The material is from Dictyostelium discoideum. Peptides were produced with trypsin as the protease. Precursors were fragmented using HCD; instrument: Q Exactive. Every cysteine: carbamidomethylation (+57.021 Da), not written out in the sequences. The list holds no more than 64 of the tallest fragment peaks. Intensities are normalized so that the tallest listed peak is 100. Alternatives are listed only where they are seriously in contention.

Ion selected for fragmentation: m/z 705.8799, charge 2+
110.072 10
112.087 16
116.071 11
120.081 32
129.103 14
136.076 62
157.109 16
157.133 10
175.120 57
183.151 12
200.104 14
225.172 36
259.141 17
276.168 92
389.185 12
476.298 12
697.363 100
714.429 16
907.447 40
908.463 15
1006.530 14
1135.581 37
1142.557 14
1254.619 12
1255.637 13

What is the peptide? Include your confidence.
RISFPIYEETR (99%)

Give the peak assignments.
112.087 -> immonium R-NH3, 120.081 -> immonium F, 136.076 -> immonium Y, 157.109 -> y1-H2O, 175.120 -> y1, 259.141 -> y2-NH3, 276.168 -> y2, 697.363 -> precursor-NH3^2, 714.429 -> b6, 907.447 -> y7, 1006.530 -> b8, 1135.581 -> b9, 1254.619 -> y10

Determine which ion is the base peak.
The ion precursor-NH3^2 accounts for m/z 697.363: the whole peptide after loss of ammonia.

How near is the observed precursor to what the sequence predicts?
m/z (calc) = 705.8724; error = +10.6 ppm.